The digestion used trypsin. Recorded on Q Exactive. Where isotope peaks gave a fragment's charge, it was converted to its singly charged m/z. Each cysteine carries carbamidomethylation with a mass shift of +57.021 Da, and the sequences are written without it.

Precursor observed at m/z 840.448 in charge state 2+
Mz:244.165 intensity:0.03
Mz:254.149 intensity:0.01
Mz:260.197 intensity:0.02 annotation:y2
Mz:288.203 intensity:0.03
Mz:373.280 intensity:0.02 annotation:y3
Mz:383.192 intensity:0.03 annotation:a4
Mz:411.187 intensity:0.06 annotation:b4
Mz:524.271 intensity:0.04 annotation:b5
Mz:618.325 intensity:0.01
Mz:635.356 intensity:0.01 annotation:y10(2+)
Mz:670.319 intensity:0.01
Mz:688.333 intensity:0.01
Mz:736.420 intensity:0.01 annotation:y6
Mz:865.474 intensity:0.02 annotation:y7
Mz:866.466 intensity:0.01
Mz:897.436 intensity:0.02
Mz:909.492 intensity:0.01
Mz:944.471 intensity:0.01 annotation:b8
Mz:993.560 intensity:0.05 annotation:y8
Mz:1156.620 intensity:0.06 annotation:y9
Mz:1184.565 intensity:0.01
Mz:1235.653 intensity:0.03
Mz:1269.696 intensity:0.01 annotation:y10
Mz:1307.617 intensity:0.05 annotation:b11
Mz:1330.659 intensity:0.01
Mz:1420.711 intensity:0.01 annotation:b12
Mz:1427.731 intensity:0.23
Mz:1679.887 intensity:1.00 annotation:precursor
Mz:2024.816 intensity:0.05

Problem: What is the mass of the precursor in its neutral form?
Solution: Take the m/z, subtract 1.00728, multiply what remains by 2, and you get 1678.881 Da.

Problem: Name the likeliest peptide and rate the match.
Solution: (pyro)-QGEILYKEFTDIIK (confident)

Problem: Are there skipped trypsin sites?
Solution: 1: after K7.

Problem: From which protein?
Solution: EF-hand domain-containing protein (NEMVEDRAFT_v1g184228, A7S0P5), residues 127 to 140.